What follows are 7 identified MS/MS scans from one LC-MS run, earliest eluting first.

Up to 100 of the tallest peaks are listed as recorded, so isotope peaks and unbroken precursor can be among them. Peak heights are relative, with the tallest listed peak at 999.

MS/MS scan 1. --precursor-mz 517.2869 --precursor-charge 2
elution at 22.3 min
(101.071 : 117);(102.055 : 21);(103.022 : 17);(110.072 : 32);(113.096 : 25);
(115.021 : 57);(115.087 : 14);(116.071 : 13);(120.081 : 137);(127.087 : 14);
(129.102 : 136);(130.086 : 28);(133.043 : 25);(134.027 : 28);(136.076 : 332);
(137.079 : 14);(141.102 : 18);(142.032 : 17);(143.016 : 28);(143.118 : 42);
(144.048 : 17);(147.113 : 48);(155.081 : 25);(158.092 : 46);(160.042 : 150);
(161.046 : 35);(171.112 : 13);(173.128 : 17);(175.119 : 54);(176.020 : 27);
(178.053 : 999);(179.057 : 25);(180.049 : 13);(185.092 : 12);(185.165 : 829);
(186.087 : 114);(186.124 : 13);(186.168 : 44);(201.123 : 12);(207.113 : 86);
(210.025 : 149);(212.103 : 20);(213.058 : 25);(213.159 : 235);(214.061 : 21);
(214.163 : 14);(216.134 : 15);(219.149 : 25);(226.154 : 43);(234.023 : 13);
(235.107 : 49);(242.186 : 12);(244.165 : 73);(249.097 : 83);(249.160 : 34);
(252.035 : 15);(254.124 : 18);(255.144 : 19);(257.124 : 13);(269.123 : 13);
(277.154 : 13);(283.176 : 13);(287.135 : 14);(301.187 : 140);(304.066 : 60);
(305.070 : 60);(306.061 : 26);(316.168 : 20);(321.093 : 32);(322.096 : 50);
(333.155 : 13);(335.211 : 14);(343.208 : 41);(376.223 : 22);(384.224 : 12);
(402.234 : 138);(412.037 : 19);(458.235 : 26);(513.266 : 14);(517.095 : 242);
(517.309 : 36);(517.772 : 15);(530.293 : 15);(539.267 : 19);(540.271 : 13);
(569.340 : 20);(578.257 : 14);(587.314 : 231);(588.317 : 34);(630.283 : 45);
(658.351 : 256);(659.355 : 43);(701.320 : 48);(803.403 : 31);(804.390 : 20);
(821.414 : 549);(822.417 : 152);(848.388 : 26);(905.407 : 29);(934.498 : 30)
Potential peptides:
1. VIYAGQTGPK: confident
What each peak is: 147.11: y1 | 244.17: y2 | 301.19: y3 | 402.23: y4 | 530.29: y5 | 587.31: y6 | 658.35: y7 | 821.41: y8 | 934.50: y9 | 213.16: b2 | 376.22: b3 | 129.10: y1-H2O | 130.09: y1-NH3 | 226.15: y2-H2O | 283.18: y3-H2O | 384.22: y4-H2O | 513.27: y5-NH3 | 803.40: y8-H2O | 804.39: y8-NH3 | 185.17: a2 | 127.09: int GP-CO | 155.08: int GP | 158.09: int GQ-CO | 186.09: int GQ | 207.11: int YA-CO | 235.11: int YA | 249.16: int IY-CO | 257.12: int AGQ | 269.12: int GQT-H2O | 277.15: int IY | 287.14: int GQT | 101.07: imm. Q | 136.08: imm. Y | 137.08: imm. Y M+1 | 186.17: a2 M+1 | 214.16: b2 M+1 | 588.32: y6 M+1 | 659.36: y7 M+1 | 822.42: y8 M+1

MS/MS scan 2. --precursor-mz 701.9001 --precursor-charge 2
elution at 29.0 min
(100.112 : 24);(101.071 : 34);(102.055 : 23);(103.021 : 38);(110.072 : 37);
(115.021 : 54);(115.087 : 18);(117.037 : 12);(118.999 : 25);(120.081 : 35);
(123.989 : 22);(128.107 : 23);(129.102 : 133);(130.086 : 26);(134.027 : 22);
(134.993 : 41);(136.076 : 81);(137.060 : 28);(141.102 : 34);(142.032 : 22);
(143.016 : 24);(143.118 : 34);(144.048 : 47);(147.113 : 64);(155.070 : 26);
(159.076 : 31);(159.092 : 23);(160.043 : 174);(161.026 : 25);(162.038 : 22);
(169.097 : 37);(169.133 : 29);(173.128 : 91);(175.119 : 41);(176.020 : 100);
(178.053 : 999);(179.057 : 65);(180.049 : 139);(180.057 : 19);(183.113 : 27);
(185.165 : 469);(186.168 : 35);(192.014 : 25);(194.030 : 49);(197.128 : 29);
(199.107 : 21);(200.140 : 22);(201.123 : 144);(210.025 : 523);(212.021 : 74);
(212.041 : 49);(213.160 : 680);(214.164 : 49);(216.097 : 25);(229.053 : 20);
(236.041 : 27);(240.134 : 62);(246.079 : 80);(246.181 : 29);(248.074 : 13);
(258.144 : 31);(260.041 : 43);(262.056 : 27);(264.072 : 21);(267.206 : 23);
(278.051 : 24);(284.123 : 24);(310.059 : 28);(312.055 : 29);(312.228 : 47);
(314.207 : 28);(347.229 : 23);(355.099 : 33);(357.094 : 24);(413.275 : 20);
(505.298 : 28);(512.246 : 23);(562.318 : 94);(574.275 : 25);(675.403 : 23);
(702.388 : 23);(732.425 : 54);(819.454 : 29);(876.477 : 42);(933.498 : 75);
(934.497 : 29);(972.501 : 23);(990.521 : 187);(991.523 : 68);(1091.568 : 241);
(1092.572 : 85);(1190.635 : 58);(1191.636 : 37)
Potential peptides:
1. VLVTGGGSGLGSATVK: confident
What each peak is: 147.11: y1 | 246.18: y2 | 347.23: y3 | 505.30: y5 | 562.32: y6 | 675.40: y7 | 732.43: y8 | 819.45: y9 | 876.48: y10 | 933.50: y11 | 990.52: y12 | 1091.57: y13 | 1190.64: y14 | 213.16: b2 | 312.23: b3 | 413.28: b4 | 129.10: y1-H2O | 130.09: y1-NH3 | 972.50: y12-H2O | 185.17: a2 | 216.10: int TGG | 240.13: int VTG-H2O | 258.14: int VTG | 314.21: int LVT | 186.17: a2 M+1 | 214.16: b2 M+1 | 934.50: y11 M+1 | 991.52: y12 M+1 | 1092.57: y13 M+1 | 1191.64: y14 M+1

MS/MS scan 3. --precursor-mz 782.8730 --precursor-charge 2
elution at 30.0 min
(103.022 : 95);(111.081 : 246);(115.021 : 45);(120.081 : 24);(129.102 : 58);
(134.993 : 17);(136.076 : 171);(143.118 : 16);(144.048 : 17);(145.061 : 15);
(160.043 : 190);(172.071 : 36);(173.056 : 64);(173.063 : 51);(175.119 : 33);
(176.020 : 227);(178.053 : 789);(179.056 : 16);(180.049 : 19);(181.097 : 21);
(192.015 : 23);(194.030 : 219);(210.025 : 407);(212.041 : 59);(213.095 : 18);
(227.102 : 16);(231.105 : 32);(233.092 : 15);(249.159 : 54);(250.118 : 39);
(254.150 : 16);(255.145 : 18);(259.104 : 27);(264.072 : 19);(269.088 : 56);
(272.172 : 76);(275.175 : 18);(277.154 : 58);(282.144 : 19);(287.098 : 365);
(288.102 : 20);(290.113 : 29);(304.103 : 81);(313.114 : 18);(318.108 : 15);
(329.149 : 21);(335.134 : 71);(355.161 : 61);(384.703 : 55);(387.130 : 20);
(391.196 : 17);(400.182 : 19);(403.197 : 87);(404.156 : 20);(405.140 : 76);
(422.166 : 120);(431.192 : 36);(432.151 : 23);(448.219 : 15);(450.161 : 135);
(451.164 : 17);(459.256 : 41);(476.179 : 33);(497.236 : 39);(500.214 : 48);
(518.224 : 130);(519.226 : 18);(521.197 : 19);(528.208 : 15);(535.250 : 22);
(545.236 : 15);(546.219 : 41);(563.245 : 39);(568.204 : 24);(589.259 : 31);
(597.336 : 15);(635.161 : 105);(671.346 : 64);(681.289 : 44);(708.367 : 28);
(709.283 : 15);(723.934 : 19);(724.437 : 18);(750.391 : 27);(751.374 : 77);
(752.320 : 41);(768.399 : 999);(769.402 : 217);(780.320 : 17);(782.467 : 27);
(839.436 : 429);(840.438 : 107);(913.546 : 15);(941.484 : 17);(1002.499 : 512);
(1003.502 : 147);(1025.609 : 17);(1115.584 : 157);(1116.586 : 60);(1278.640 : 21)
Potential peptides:
1. DGNYLYAPPSSQPR: confident
What each peak is: 175.12: y1 | 272.17: y2 | 671.35: y6 | 768.40: y7 | 384.70: y7(2+) | 839.44: y8 | 1002.50: y9 | 1115.58: y10 | 1278.64: y11 | 173.06: b2 | 287.10: b3 | 450.16: b4 | 563.25: b5 | 255.15: y2-NH3 | 750.39: y7-H2O | 751.37: y7-NH3 | 269.09: b3-H2O | 432.15: b4-H2O | 545.24: b5-H2O | 546.22: b5-NH3 | 709.28: b6-NH3 | 780.32: b7-NH3 | 145.06: a2 | 259.10: a3 | 422.17: a4 | 535.25: a5 | 172.07: int GN | 249.16: int YL-CO | 277.15: int YL | 282.14: int PPS | 335.13: int GNY | 391.20: int NYL | 400.18: int PSSQ | 448.22: int GNYL | 497.24: int PPSSQ | 136.08: imm. Y | 288.10: b3 M+1 | 451.16: b4 M+1 | 769.40: y7 M+1 | 840.44: y8 M+1 | 1003.50: y9 M+1 | 1116.59: y10 M+1

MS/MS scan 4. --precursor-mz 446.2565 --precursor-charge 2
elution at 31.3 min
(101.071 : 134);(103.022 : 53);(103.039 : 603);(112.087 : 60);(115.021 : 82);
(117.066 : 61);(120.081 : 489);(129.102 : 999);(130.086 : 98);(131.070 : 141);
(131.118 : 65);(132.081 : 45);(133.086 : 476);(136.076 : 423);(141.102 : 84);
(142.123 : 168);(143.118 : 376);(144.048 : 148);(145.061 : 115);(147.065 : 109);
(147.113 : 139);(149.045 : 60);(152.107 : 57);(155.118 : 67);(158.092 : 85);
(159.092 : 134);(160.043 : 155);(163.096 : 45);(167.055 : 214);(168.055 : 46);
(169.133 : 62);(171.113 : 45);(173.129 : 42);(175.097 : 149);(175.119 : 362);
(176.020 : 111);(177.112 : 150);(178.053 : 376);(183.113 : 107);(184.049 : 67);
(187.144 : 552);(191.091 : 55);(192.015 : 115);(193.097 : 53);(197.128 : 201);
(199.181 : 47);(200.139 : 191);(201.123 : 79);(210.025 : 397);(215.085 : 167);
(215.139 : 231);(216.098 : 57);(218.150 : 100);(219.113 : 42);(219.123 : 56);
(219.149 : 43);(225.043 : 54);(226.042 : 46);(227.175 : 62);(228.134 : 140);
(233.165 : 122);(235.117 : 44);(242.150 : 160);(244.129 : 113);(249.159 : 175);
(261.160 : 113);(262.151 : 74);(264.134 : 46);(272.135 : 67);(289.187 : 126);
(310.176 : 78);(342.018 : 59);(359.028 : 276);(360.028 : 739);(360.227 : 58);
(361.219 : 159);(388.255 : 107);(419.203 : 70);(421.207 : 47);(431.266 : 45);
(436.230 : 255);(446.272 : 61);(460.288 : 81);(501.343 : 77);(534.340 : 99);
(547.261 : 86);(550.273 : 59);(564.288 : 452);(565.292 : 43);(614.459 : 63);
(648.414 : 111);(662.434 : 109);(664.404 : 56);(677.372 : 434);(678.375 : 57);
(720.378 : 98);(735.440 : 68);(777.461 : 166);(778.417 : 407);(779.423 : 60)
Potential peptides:
1. ITIQFNR: confident
What each peak is: 175.12: y1 | 436.23: y3 | 564.29: y4 | 677.37: y5 | 778.42: y6 | 215.14: b2 | 158.09: y1-NH3 | 272.14: y2-NH3 | 419.20: y3-NH3 | 547.26: y4-NH3 | 197.13: b2-H2O | 187.14: a2 | 101.07: imm. Q | 112.09: imm. R-NH3 | 120.08: imm. F | 565.29: y4 M+1 | 678.38: y5 M+1 | 779.42: y6 M+1

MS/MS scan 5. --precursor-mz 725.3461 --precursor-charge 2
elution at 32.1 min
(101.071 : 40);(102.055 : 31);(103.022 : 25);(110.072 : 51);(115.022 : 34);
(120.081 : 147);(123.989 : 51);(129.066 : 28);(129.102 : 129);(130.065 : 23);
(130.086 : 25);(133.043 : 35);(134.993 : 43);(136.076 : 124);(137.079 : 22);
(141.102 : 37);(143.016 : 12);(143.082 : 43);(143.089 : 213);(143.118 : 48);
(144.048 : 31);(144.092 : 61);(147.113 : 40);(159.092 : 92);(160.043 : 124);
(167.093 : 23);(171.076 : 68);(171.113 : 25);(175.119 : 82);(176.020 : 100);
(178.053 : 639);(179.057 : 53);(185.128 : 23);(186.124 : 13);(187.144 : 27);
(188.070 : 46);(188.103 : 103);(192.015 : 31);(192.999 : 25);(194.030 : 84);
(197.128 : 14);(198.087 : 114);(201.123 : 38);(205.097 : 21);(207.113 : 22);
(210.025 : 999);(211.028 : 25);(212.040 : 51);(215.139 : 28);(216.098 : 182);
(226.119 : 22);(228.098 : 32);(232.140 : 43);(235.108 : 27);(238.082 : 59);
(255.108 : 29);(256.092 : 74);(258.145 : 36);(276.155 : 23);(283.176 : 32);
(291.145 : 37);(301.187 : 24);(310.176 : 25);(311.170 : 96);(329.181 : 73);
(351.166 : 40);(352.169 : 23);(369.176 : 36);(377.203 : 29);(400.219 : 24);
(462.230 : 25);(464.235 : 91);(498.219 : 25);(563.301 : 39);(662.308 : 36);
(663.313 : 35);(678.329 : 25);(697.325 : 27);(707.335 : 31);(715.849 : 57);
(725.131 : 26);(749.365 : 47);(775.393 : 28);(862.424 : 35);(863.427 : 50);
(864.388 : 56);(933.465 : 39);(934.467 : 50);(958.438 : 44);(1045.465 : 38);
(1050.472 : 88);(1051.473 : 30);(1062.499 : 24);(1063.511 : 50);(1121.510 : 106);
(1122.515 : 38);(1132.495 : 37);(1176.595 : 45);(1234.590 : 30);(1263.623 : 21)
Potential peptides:
1. NTIAWDADVSTEK: confident
What each peak is: 147.11: y1 | 276.16: y2 | 377.20: y3 | 464.24: y4 | 563.30: y5 | 678.33: y6 | 749.37: y7 | 864.39: y8 | 1050.47: y9 | 1121.51: y10 | 1234.59: y11 | 216.10: b2 | 329.18: b3 | 400.22: b4 | 129.10: y1-H2O | 130.09: y1-NH3 | 258.15: y2-H2O | 198.09: b2-H2O | 311.17: b3-H2O | 188.10: a2 | 301.19: a3 | 102.06: imm. E | 159.09: imm. W | 1051.47: y9 M+1 | 1122.52: y10 M+1

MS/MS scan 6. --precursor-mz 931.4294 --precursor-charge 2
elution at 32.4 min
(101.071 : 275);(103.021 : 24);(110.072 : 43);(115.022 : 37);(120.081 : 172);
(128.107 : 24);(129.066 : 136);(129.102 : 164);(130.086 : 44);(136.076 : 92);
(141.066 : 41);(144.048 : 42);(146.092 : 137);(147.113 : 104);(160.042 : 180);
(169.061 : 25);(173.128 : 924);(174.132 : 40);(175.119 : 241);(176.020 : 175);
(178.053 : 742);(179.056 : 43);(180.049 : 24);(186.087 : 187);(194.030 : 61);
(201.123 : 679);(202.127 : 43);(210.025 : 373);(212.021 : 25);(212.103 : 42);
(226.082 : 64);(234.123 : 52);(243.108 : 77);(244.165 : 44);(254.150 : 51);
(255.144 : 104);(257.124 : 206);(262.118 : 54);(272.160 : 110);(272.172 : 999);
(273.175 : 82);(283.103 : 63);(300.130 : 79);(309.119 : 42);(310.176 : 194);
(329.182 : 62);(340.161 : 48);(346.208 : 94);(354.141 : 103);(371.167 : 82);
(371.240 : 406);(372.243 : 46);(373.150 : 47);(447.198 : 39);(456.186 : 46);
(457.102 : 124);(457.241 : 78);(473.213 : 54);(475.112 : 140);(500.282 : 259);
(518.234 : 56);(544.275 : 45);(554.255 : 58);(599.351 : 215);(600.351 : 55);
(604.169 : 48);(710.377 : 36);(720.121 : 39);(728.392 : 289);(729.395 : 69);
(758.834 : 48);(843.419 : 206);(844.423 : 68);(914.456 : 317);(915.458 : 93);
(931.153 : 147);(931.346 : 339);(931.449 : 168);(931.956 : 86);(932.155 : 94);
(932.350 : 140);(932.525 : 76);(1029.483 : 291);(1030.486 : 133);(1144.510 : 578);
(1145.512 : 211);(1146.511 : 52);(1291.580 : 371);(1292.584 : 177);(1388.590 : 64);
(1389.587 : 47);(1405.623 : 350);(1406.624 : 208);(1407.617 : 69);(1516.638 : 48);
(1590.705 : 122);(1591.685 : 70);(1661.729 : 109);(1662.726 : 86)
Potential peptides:
1. TVAGQNFDDADEVEVPR: confident
What each peak is: 175.12: y1 | 272.17: y2 | 371.24: y3 | 500.28: y4 | 599.35: y5 | 728.39: y6 | 843.42: y7 | 914.46: y8 | 1029.48: y9 | 1144.51: y10 | 1291.58: y11 | 1405.62: y12 | 1661.73: y15 | 201.12: b2 | 272.16: b3 | 329.18: b4 | 457.24: b5 | 1590.71: b15 | 255.14: y2-NH3 | 710.38: y6-H2O | 1388.59: y12-NH3 | 758.83: y13-NH3(2+) | 254.15: b3-H2O | 554.26: b6-NH3 | 173.13: a2 | 244.17: a3 | 129.07: int AG | 186.09: int GQ | 234.12: int NF-CO | 243.11: int QN | 257.12: int AGQ | 262.12: int NF | 300.13: int GQN | 371.17: int AGQN | 447.20: int GQNF | 101.07: imm. Q | 120.08: imm. F | 174.13: a2 M+1 | 202.13: b2 M+1 | 273.18: y2 M+1 | 372.24: y3 M+1 | 600.35: y5 M+1 | 729.40: y6 M+1 | 844.42: y7 M+1 | 915.46: y8 M+1 | 1030.49: y9 M+1 | 1145.51: y10 M+1 | 1146.51: y10 M+2 | 1292.58: y11 M+1 | 1389.59: y12-NH3 M+1 | 1406.62: y12 M+1 | 1407.62: y12 M+2 | 1662.73: y15 M+1

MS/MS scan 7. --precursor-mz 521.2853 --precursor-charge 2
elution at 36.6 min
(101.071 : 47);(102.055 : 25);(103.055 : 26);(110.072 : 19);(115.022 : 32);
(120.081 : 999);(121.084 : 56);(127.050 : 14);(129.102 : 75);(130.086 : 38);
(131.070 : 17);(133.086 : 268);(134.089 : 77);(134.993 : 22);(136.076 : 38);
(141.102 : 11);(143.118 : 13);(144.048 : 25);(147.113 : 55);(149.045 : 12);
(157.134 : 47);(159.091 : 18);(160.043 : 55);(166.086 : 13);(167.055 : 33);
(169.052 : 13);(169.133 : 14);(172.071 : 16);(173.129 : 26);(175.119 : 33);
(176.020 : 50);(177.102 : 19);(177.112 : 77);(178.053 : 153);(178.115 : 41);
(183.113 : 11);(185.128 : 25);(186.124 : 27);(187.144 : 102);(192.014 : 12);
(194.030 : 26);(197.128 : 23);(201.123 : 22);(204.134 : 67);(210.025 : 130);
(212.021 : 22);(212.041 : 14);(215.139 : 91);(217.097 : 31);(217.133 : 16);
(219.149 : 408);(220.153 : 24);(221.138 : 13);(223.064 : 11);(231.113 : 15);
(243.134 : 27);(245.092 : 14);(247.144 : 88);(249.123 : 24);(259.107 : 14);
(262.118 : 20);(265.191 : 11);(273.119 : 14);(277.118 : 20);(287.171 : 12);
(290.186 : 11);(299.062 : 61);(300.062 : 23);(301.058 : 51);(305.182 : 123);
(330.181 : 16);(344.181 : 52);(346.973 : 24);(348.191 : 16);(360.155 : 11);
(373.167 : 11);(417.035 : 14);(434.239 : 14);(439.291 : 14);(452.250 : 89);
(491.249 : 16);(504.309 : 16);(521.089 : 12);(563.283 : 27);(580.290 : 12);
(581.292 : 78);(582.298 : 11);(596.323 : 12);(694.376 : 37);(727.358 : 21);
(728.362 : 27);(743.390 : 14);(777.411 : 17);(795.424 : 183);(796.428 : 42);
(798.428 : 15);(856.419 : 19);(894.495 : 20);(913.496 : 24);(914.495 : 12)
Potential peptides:
1. FVTLEFTGK: confident
What each peak is: 147.11: y1 | 204.13: y2 | 305.18: y3 | 452.25: y4 | 581.29: y5 | 694.38: y6 | 795.42: y7 | 894.50: y8 | 247.14: b2 | 348.19: b3 | 129.10: y1-H2O | 130.09: y1-NH3 | 186.12: y2-H2O | 287.17: y3-H2O | 434.24: y4-H2O | 563.28: y5-H2O | 777.41: y7-H2O | 330.18: b3-H2O | 219.15: a2 | 173.13: int VT-CO | 183.11: int VT-H2O | 187.14: int TL-CO | 197.13: int TL-H2O | 201.12: int VT | 215.14: int TL | 231.11: int FT-H2O | 243.13: int LE | 249.12: int FT | 259.11: int EF-H2O | 277.12: int EF | 344.18: int TLE | 491.25: int TLEF | 102.06: imm. E | 120.08: imm. F | 121.08: imm. F M+1 | 220.15: a2 M+1 | 582.30: y5 M+1 | 796.43: y7 M+1

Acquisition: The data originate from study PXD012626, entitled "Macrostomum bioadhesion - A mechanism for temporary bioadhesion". The biological source of the sample is Macrostomum lignano. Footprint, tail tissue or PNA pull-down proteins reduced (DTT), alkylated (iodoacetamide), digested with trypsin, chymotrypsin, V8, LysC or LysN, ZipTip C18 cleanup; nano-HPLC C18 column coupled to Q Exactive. Conditions of this sample: strain: DV1; material: adhesive footprints. Proteins were digested with trypsin. Recorded with HCD fragmentation (instrument: Q Exactive).